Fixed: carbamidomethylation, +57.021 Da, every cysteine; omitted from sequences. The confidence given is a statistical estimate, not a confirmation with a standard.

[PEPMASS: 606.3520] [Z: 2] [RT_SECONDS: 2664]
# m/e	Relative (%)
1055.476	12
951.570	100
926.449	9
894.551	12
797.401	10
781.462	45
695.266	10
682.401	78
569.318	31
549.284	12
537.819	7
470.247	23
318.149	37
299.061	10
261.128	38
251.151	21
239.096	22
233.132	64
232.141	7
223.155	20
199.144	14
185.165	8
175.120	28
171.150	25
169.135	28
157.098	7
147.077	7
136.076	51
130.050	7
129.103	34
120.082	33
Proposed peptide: M(ox)IGLVLVTHGR (99%)
Modified residues: oxidation on M1 | Formula: C53H94N16O14S | Monoisotopic mass: 1210.6856 Da | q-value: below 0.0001 | Species: Brucella abortus
Fragment annotation:
175.120,y1
232.141,y2
233.132,a2
261.128,b2
318.149,b3
470.247,y4
569.318,y5
682.401,y6
781.462,y7
894.551,y8
951.570,y9

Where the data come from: The material is from Brucella abortus. Brucella abortus was exposed for 3 h to seven single stresses (serum, nutrient starvation, acid/heat/salt/osmotic, peroxide/nitric oxide, oxygen deficiency, iron limitation, polymyxin B) and a combined multi-stress, then compared with a control grown in tryptic soy broth. Label-free proteomics quantified the proteome changes, with two biological and two technical replicates per condition. The sample: strain: 104-M; material: cells. The digestion used trypsin. The mass spectrometer was Q Exactive.